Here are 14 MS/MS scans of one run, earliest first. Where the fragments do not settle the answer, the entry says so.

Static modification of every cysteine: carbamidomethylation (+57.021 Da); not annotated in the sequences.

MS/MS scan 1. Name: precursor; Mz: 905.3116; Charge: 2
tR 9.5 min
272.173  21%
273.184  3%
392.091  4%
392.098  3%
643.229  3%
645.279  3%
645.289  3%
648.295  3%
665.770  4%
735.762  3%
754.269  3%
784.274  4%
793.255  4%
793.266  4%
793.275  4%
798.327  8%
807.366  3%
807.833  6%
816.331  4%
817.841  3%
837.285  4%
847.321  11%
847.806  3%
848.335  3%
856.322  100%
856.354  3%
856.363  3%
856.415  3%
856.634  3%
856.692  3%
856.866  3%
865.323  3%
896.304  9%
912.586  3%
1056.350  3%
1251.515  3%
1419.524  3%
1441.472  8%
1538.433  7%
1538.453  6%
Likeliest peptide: HSS(+79.97)PHQS(+79.97)EDEEDPR [0.85]; else none of these [0.15]
Error: +2.6 ppm
Intensity explained: 55%
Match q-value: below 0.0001
Protein match: Glycogen [starch] synthase, muscle (GYS1, P13807)
Location: 651-664
Explained peaks:
272.173  21% (y2)
273.184  3% (?)
392.091  4% (?)
392.098  3% (b3)
643.229  3% (?)
645.279  3% (y5)
645.289  3% (?)
648.295  3% (?)
665.770  4% (?)
735.762  3% (?)
754.269  3% (b6)
784.274  4% (?)
793.255  4% (?)
793.266  4% (y12++)
793.275  4% (?)
798.327  8% (?)
807.366  3% (?)
807.833  6% (?)
816.331  4% (?)
817.841  3% (?)
837.285  4% (?)
847.321  11% (?)
847.806  3% (?)
848.335  3% (?)
856.322  100% (prec-H3PO4++)
856.354  3% (?)
856.363  3% (?)
856.415  3% (?)
856.634  3% (?)
856.692  3% (?)
856.866  3% (?)
865.323  3% (?)
896.304  9% (prec-H2O++)
912.586  3% (?)
1056.350  3% (y8)
1251.515  3% (?)
1419.524  3% (?)
1441.472  8% (?)
1538.433  7% (?)
1538.453  6% (b12)

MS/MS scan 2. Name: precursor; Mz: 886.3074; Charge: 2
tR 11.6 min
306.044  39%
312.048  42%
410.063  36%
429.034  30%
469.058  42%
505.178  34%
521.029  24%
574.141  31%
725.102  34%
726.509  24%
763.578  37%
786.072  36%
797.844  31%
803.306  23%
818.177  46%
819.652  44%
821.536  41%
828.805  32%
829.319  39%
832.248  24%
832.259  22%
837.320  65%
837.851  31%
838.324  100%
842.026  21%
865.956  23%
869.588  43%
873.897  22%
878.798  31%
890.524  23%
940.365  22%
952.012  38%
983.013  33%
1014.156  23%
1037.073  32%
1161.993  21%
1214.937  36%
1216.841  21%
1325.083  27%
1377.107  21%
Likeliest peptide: DRDY(+79.97)SDHPSGGSY(+79.97)R [0.50]; else DRDYS(+79.97)DHPSGGSY(+79.97)R [0.15]; else DRDY(+79.97)SDHPSGGS(+79.97)YR [0.15]; else DRDY(+79.97)SDHPS(+79.97)GGSYR [0.05]; else none of these [0.15]
Explained peaks for the leading candidate:
306.044  39% (?)
312.048  42% (?)
410.063  36% (?)
429.034  30% (?)
469.058  42% (?)
505.178  34% (y3)
521.029  24% (?)
574.141  31% (?)
725.102  34% (?)
726.509  24% (?)
763.578  37% (?)
786.072  36% (?)
797.844  31% (?)
803.306  23% (y7)
818.177  46% (?)
819.652  44% (?)
821.536  41% (?)
828.805  32% (?)
829.319  39% (?)
832.248  24% (b6)
832.259  22% (?)
837.320  65% (prec-H3PO4++)
837.851  31% (?)
838.324  100% (?)
842.026  21% (?)
865.956  23% (?)
869.588  43% (?)
873.897  22% (?)
878.798  31% (?)
890.524  23% (?)
940.365  22% (y8)
952.012  38% (?)
983.013  33% (?)
1014.156  23% (?)
1037.073  32% (?)
1161.993  21% (?)
1214.937  36% (?)
1216.841  21% (?)
1325.083  27% (?)
1377.107  21% (?)

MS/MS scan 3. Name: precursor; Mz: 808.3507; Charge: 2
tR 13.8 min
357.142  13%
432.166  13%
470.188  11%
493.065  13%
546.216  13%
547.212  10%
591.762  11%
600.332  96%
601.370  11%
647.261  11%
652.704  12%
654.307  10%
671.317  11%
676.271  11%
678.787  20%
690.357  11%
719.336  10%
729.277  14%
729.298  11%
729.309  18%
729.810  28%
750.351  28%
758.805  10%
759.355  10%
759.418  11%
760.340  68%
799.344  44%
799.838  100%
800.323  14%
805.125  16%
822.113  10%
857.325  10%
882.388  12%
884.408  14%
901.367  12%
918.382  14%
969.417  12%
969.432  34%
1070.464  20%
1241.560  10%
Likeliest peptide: SATDGNTSTT(+79.97)PPTSAK [0.55]; else SATDGNTST(+79.97)TPPTSAK [0.35]; else SATDGNTS(+79.97)TTPPTSAK [0.10]
Protein match: Cullin-4B (CUL4B, Q13620)
Location: 40-55
Explained peaks for the leading candidate:
357.142  13% (b4-H2O)
432.166  13% (b5)
470.188  11% (?)
493.065  13% (?)
546.216  13% (b6)
547.212  10% (?)
591.762  11% (?)
600.332  96% (y6)
601.370  11% (?)
647.261  11% (b7)
652.704  12% (?)
654.307  10% (?)
671.317  11% (?)
676.271  11% (?)
678.787  20% (y13++)
690.357  11% (?)
719.336  10% (?)
729.277  14% (?)
729.298  11% (?)
729.309  18% (y14++)
729.810  28% (y14++ iso1)
750.351  28% (?)
758.805  10% (?)
759.355  10% (prec-H3PO4++)
759.418  11% (?)
760.340  68% (?)
799.344  44% (prec-H2O++)
799.838  100% (prec-NH3++)
800.323  14% (?)
805.125  16% (?)
822.113  10% (?)
857.325  10% (?)
882.388  12% (y8)
884.408  14% (?)
901.367  12% (?)
918.382  14% (b10-H3PO4)
969.417  12% (?)
969.432  34% (y9)
1070.464  20% (y10)
1241.560  10% (y12)

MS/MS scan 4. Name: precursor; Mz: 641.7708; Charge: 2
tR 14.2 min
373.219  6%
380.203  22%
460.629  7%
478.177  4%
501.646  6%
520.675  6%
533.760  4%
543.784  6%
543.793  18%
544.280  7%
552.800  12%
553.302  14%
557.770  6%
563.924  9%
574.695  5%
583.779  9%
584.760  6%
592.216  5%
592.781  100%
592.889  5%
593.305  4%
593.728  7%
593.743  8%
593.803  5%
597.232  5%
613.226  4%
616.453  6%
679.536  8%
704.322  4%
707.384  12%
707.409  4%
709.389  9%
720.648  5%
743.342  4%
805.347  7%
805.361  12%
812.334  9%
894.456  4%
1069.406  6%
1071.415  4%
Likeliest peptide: RGPS(+79.97)PPAS(+79.97)PTR [0.90]
Error: +0.2 ppm
Intensity explained: 44%
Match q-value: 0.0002
Protein match: Serine/threonine-protein kinase N3 (PKN3, Q6P5Z2)
Location: 541-551
Explained peaks:
373.219  6% (y3)
380.203  22% (b4-H3PO4)
460.629  7% (?)
478.177  4% (b4)
501.646  6% (?)
520.675  6% (?)
533.760  4% (?)
543.784  6% (?)
543.793  18% (?)
544.280  7% (?)
552.800  12% (?)
553.302  14% (?)
557.770  6% (?)
563.924  9% (?)
574.695  5% (?)
583.779  9% (?)
584.760  6% (?)
592.216  5% (?)
592.781  100% (prec-H3PO4++)
592.889  5% (?)
593.305  4% (?)
593.728  7% (?)
593.743  8% (?)
593.803  5% (?)
597.232  5% (?)
613.226  4% (?)
616.453  6% (?)
679.536  8% (?)
704.322  4% (?)
707.384  12% (y7-H3PO4)
707.409  4% (?)
709.389  9% (?)
720.648  5% (?)
743.342  4% (?)
805.347  7% (?)
805.361  12% (y7)
812.334  9% (b8-H3PO4)
894.456  4% (?)
1069.406  6% (y9)
1071.415  4% (?)

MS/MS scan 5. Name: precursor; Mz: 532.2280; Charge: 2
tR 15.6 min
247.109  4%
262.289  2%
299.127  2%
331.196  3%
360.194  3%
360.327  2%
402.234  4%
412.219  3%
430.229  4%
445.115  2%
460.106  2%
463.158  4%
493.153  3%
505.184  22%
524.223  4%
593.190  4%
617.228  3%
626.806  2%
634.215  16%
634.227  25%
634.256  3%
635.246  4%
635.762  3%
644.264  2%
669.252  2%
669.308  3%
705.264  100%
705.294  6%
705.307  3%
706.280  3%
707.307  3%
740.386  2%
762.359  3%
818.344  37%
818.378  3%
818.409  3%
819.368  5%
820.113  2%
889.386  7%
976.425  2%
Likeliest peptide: SSALAEY(+79.97)SR [0.99]
Error: +3.0 ppm
Intensity explained: 66%
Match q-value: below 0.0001
Protein match: Nonsense-mediated mRNA decay factor SMG9 (SMG9, Q9H0W8)
Location: 509-517
Explained peaks:
247.109  4% (?)
262.289  2% (?)
299.127  2% (?)
331.196  3% (?)
360.194  3% (?)
360.327  2% (?)
402.234  4% (a5)
412.219  3% (b5-H2O)
430.229  4% (b5)
445.115  2% (?)
460.106  2% (?)
463.158  4% (?)
493.153  3% (?)
505.184  22% (y3)
524.223  4% (?)
593.190  4% (?)
617.228  3% (?)
626.806  2% (?)
634.215  16% (?)
634.227  25% (y4)
634.256  3% (?)
635.246  4% (?)
635.762  3% (?)
644.264  2% (?)
669.252  2% (?)
669.308  3% (?)
705.264  100% (y5)
705.294  6% (?)
705.307  3% (?)
706.280  3% (?)
707.307  3% (?)
740.386  2% (?)
762.359  3% (?)
818.344  37% (y6)
818.378  3% (?)
818.409  3% (?)
819.368  5% (?)
820.113  2% (?)
889.386  7% (y7)
976.425  2% (y8)

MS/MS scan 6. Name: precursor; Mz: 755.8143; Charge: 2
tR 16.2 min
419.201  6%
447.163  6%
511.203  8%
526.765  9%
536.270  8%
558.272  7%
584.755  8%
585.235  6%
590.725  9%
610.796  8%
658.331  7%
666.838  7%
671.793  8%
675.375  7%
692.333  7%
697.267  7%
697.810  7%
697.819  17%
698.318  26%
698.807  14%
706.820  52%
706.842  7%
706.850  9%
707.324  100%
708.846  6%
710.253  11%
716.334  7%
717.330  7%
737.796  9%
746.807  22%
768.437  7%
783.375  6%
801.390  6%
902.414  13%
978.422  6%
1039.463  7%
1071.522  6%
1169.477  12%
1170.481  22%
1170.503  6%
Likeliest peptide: VY(+79.97)EHTSRFS(+79.97)PK [0.75]; else VY(+79.97)EHTS(+79.97)RFSPK [0.20]
Protein match: Transcriptional regulator ATRX (ATRX, P46100)
Location: 308-318
Explained peaks for the leading candidate:
419.201  6% (?)
447.163  6% (?)
511.203  8% (?)
526.765  9% (?)
536.270  8% (?)
558.272  7% (?)
584.755  8% (y9++)
585.235  6% (b9-H3PO4++)
590.725  9% (?)
610.796  8% (?)
658.331  7% (?)
666.838  7% (?)
671.793  8% (?)
675.375  7% (?)
692.333  7% (?)
697.267  7% (y10-H2O++)
697.810  7% (?)
697.819  17% (?)
698.318  26% (?)
698.807  14% (?)
706.820  52% (prec-H3PO4++)
706.842  7% (?)
706.850  9% (?)
707.324  100% (?)
708.846  6% (?)
710.253  11% (b5)
716.334  7% (?)
717.330  7% (?)
737.796  9% (?)
746.807  22% (prec-H2O++)
768.437  7% (?)
783.375  6% (?)
801.390  6% (?)
902.414  13% (y7)
978.422  6% (?)
1039.463  7% (y8)
1071.522  6% (?)
1169.477  12% (b9-H3PO4)
1170.481  22% (?)
1170.503  6% (?)

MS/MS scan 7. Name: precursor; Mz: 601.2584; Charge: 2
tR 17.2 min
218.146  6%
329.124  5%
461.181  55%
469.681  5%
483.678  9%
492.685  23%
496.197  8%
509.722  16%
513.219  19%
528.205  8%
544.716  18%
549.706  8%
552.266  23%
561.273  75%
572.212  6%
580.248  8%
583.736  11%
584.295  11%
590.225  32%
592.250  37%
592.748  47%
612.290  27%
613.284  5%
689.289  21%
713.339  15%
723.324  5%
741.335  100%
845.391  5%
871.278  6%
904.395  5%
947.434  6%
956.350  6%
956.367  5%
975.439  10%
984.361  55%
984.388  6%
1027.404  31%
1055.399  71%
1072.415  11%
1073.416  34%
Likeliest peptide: LY(+79.97)RVEY(+79.97)AK [0.99]
Error: +3.4 ppm
Intensity explained: 75%
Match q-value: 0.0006
Protein match: Poly [ADP-ribose] polymerase 1 (PARP1, P09874)
Location: 8-15
Explained peaks:
218.146  6% (y2)
329.124  5% (a2)
461.181  55% (y3)
469.681  5% (?)
483.678  9% (b6-H2O++)
492.685  23% (b6++)
496.197  8% (b3-NH3)
509.722  16% (?)
513.219  19% (b3)
528.205  8% (b7++)
544.716  18% (y7++)
549.706  8% (?)
552.266  23% (prec-H3PO4++)
561.273  75% (?)
572.212  6% (y4-H2O)
580.248  8% (?)
583.736  11% (?)
584.295  11% (a4)
590.225  32% (y4)
592.250  37% (prec-H2O++)
592.748  47% (prec-NH3++)
612.290  27% (b4)
613.284  5% (?)
689.289  21% (y5)
713.339  15% (a5)
723.324  5% (b5-H2O)
741.335  100% (b5)
845.391  5% (y6)
871.278  6% (?)
904.395  5% (?)
947.434  6% (?)
956.350  6% (?)
956.367  5% (a6)
975.439  10% (?)
984.361  55% (b6)
984.388  6% (?)
1027.404  31% (a7)
1055.399  71% (b7)
1072.415  11% (?)
1073.416  34% (?)

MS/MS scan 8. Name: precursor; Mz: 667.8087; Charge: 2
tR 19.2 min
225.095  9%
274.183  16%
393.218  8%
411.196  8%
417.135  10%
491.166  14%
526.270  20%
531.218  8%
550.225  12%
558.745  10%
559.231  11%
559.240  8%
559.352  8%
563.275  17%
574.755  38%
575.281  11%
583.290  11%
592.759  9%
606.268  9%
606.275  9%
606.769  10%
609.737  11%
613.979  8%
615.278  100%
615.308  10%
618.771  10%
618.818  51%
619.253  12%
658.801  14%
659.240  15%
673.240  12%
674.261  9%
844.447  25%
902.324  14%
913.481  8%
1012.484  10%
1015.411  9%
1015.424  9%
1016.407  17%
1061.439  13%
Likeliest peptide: VSHS(+79.97)PALSSDVR [0.90]
Error: +0.1 ppm
Intensity explained: 36%
Protein match: AT-rich interactive domain-containing protein 2 (ARID2, Q68CP9)
Location: 1493-1504
Explained peaks:
225.095  9% (?)
274.183  16% (y2)
393.218  8% (?)
411.196  8% (?)
417.135  10% (?)
491.166  14% (b4)
526.270  20% (?)
531.218  8% (b10++)
550.225  12% (?)
558.745  10% (?)
559.231  11% (?)
559.240  8% (?)
559.352  8% (?)
563.275  17% (y5)
574.755  38% (y10++)
575.281  11% (?)
583.290  11% (?)
592.759  9% (?)
606.268  9% (?)
606.275  9% (?)
606.769  10% (?)
609.737  11% (?)
613.979  8% (?)
615.278  100% (?)
615.308  10% (?)
618.771  10% (?)
618.818  51% (prec-H3PO4++)
619.253  12% (?)
658.801  14% (prec-H2O++)
659.240  15% (b6)
673.240  12% (?)
674.261  9% (?)
844.447  25% (y8)
902.324  14% (?)
913.481  8% (y9-H3PO4)
1012.484  10% (?)
1015.411  9% (?)
1015.424  9% (?)
1016.407  17% (?)
1061.439  13% (b10)

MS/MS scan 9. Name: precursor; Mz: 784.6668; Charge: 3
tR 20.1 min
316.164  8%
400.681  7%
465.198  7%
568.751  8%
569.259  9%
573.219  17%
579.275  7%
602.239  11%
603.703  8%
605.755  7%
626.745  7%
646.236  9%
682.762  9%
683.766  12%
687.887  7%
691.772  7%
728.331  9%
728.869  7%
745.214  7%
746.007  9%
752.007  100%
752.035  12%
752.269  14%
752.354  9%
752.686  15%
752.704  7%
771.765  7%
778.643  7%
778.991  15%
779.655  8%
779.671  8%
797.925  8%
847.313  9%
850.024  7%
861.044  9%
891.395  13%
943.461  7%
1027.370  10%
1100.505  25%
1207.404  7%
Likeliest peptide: ARPMEGSLEEPQETS(+79.97)HSGSDK [0.20]; else ARPMEGSLEEPQETSHS(+79.97)GSDK [0.15]; else ARPMEGSLEEPQETSHSGS(+79.97)DK [0.15]; else ARPMEGSLEEPQET(+79.97)SHSGSDK [0.05]; else none of these [0.45]
Explained peaks for the leading candidate:
316.164  8% (?)
400.681  7% (y8-H3PO4++)
465.198  7% (y9-H3PO4++)
568.751  8% (?)
569.259  9% (?)
573.219  17% (?)
579.275  7% (?)
602.239  11% (?)
603.703  8% (?)
605.755  7% (?)
626.745  7% (y11++)
646.236  9% (?)
682.762  9% (y12-NH3++)
683.766  12% (?)
687.887  7% (?)
691.772  7% (?)
728.331  9% (?)
728.869  7% (?)
745.214  7% (?)
746.007  9% (?)
752.007  100% (prec-H3PO4+++)
752.035  12% (?)
752.269  14% (?)
752.354  9% (?)
752.686  15% (?)
752.704  7% (?)
771.765  7% (?)
778.643  7% (?)
778.991  15% (prec-NH3+++)
779.655  8% (?)
779.671  8% (?)
797.925  8% (?)
847.313  9% (?)
850.024  7% (?)
861.044  9% (?)
891.395  13% (?)
943.461  7% (?)
1027.370  10% (y9)
1100.505  25% (b10)
1207.404  7% (?)

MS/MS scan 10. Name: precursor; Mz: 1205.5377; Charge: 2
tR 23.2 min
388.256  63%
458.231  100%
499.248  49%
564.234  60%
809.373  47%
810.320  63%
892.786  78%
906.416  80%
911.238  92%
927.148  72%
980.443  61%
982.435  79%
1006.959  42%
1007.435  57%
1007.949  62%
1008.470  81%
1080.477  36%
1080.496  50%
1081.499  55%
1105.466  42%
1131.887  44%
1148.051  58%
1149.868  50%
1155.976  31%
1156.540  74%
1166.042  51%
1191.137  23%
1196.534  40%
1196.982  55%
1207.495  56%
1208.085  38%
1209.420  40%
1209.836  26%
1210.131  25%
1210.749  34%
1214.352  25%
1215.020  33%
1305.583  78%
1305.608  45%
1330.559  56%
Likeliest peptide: GGAPDPSPGATATPGAPAQPSS(+79.97)PDAR [0.45]; else GGAPDPSPGATATPGAPAQPS(+79.97)SPDAR [0.10]; else none of these [0.45]
Explained peaks for the leading candidate:
388.256  63% (?)
458.231  100% (y4)
499.248  49% (internal PGATAT)
564.234  60% (?)
809.373  47% (?)
810.320  63% (?)
892.786  78% (?)
906.416  80% (?)
911.238  92% (?)
927.148  72% (?)
980.443  61% (?)
982.435  79% (?)
1006.959  42% (y21++)
1007.435  57% (?)
1007.949  62% (?)
1008.470  81% (?)
1080.477  36% (?)
1080.496  50% (b13)
1081.499  55% (b13 iso1)
1105.466  42% (y10)
1131.887  44% (?)
1148.051  58% (?)
1149.868  50% (?)
1155.976  31% (?)
1156.540  74% (prec-H3PO4++)
1166.042  51% (?)
1191.137  23% (?)
1196.534  40% (prec-H2O++)
1196.982  55% (?)
1207.495  56% (?)
1208.085  38% (?)
1209.420  40% (?)
1209.836  26% (?)
1210.131  25% (?)
1210.749  34% (?)
1214.352  25% (?)
1215.020  33% (?)
1305.583  78% (?)
1305.608  45% (b16)
1330.559  56% (?)

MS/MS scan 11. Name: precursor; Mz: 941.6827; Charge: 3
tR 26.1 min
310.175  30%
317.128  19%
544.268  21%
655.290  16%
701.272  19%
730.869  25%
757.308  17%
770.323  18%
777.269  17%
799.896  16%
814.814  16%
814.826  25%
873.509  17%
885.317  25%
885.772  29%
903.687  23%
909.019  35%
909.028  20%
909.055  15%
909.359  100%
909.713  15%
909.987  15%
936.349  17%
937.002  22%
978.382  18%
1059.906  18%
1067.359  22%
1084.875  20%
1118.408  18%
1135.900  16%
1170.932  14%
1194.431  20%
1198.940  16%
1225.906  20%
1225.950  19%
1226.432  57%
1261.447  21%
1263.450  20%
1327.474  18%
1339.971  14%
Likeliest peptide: GLMAGGRPEGQY(+79.97)SEDEDT(+79.97)DTDEYK [0.50]; else GLMAGGRPEGQY(+79.97)S(+79.97)EDEDTDTDEYK [0.25]; else GLMAGGRPEGQYS(+79.97)EDEDT(+79.97)DTDEYK [0.10]; else none of these [0.15]
Protein match: Chaperone Ric-8A (RIC8A, Q9NPQ8)
Location: 424-447
Explained peaks for the leading candidate:
310.175  30% (y2)
317.128  19% (internal MAGG)
544.268  21% (?)
655.290  16% (y5)
701.272  19% (?)
730.869  25% (?)
757.308  17% (b14++)
770.323  18% (y6)
777.269  17% (?)
799.896  16% (?)
814.814  16% (?)
814.826  25% (b15++)
873.509  17% (?)
885.317  25% (?)
885.772  29% (?)
903.687  23% (?)
909.019  35% (?)
909.028  20% (prec-H3PO4+++)
909.055  15% (?)
909.359  100% (?)
909.713  15% (?)
909.987  15% (?)
936.349  17% (?)
937.002  22% (?)
978.382  18% (b18-H3PO4++)
1059.906  18% (?)
1067.359  22% (?)
1084.875  20% (b19++)
1118.408  18% (?)
1135.900  16% (?)
1170.932  14% (?)
1194.431  20% (?)
1198.940  16% (?)
1225.906  20% (?)
1225.950  19% (?)
1226.432  57% (?)
1261.447  21% (y21++)
1263.450  20% (?)
1327.474  18% (?)
1339.971  14% (?)

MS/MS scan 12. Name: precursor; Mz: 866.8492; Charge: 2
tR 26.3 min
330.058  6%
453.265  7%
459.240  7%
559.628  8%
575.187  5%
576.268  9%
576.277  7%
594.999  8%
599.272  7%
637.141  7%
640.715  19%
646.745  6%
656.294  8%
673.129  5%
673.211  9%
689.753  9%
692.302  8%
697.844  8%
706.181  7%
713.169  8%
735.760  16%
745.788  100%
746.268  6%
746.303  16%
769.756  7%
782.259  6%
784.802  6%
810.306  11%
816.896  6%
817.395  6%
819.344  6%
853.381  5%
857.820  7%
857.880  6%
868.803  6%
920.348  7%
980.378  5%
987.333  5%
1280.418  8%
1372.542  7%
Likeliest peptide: IEPLGY(+79.97)CEDAESNR [0.90]
Error: +1.6 ppm
Intensity explained: 39%
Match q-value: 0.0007
Protein match: PHD finger protein 3 (PHF3, Q92576)
Location: 396-409
Explained peaks:
330.058  6% (?)
453.265  7% (b4)
459.240  7% (?)
559.628  8% (?)
575.187  5% (?)
576.268  9% (?)
576.277  7% (y5)
594.999  8% (?)
599.272  7% (?)
637.141  7% (?)
640.715  19% (y10++)
646.745  6% (?)
656.294  8% (?)
673.129  5% (?)
673.211  9% (?)
689.753  9% (?)
692.302  8% (?)
697.844  8% (?)
706.181  7% (?)
713.169  8% (?)
735.760  16% (?)
745.788  100% (y12++)
746.268  6% (?)
746.303  16% (?)
769.756  7% (?)
782.259  6% (?)
784.802  6% (?)
810.306  11% (y13++)
816.896  6% (?)
817.395  6% (?)
819.344  6% (?)
853.381  5% (?)
857.820  7% (?)
857.880  6% (?)
868.803  6% (?)
920.348  7% (?)
980.378  5% (y8)
987.333  5% (?)
1280.418  8% (y10)
1372.542  7% (?)

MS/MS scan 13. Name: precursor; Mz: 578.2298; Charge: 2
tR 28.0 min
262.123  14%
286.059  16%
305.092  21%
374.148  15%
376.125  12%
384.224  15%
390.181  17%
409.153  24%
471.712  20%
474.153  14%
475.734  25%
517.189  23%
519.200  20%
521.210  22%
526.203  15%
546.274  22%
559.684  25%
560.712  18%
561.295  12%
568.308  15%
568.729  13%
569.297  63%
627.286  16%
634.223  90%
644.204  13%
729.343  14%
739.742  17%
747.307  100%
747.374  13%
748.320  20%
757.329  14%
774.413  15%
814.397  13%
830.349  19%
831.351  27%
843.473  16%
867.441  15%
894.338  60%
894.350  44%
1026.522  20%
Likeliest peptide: NFM(+15.99)IDTY(+79.97)R [0.99]
Error: -1.5 ppm
Intensity explained: 36%
Explained peaks:
262.123  14% (b2)
286.059  16% (?)
305.092  21% (?)
374.148  15% (?)
376.125  12% (?)
384.224  15% (?)
390.181  17% (?)
409.153  24% (b3)
471.712  20% (?)
474.153  14% (?)
475.734  25% (?)
517.189  23% (?)
519.200  20% (y3)
521.210  22% (y7++)
526.203  15% (?)
546.274  22% (?)
559.684  25% (?)
560.712  18% (?)
561.295  12% (?)
568.308  15% (?)
568.729  13% (?)
569.297  63% (?)
627.286  16% (?)
634.223  90% (y4)
644.204  13% (?)
729.343  14% (?)
739.742  17% (?)
747.307  100% (y5)
747.374  13% (?)
748.320  20% (?)
757.329  14% (?)
774.413  15% (?)
814.397  13% (?)
830.349  19% (y6-CH4SO)
831.351  27% (?)
843.473  16% (?)
867.441  15% (?)
894.338  60% (y6)
894.350  44% (?)
1026.522  20% (?)

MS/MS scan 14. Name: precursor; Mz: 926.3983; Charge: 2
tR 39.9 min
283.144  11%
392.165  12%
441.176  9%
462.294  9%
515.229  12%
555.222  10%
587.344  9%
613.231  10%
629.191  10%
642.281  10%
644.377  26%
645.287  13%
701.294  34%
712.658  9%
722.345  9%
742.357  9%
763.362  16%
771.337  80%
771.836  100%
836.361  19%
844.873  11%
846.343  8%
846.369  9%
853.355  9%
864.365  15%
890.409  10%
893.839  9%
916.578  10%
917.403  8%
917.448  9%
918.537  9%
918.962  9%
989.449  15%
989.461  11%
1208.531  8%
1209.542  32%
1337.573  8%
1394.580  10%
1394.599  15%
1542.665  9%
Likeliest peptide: YFFGEGYTY(+79.97)GAQLQK [0.80]; else YFFGEGYT(+79.97)YGAQLQK [0.10]; else YFFGEGY(+79.97)TYGAQLQK [0.05]
Protein match: RNA demethylase ALKBH5 (ALKBH5, Q6P6C2)
Location: 133-147
Explained peaks for the leading candidate:
283.144  11% (a2)
392.165  12% (?)
441.176  9% (?)
462.294  9% (?)
515.229  12% (b4)
555.222  10% (?)
587.344  9% (y5)
613.231  10% (?)
629.191  10% (?)
642.281  10% (?)
644.377  26% (y6)
645.287  13% (?)
701.294  34% (b6)
712.658  9% (?)
722.345  9% (?)
742.357  9% (?)
763.362  16% (?)
771.337  80% (y13++)
771.836  100% (y13++ iso1)
836.361  19% (y14-NH3++)
844.873  11% (y14++)
846.343  8% (b7-H2O)
846.369  9% (?)
853.355  9% (?)
864.365  15% (b7)
890.409  10% (?)
893.839  9% (?)
916.578  10% (?)
917.403  8% (prec-H2O++)
917.448  9% (?)
918.537  9% (?)
918.962  9% (?)
989.449  15% (?)
989.461  11% (?)
1208.531  8% (y10)
1209.542  32% (?)
1337.573  8% (y11)
1394.580  10% (?)
1394.599  15% (y12)
1542.665  9% (?)

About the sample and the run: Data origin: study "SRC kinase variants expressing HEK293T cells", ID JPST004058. The sample comes from Homo sapiens. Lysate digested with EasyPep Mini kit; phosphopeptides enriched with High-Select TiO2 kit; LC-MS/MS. Sample details: strain: HEK293T; material: cell lysate; extract: TiO2 phosphopeptide enrichment. Peptides were generated by digestion with trypsin.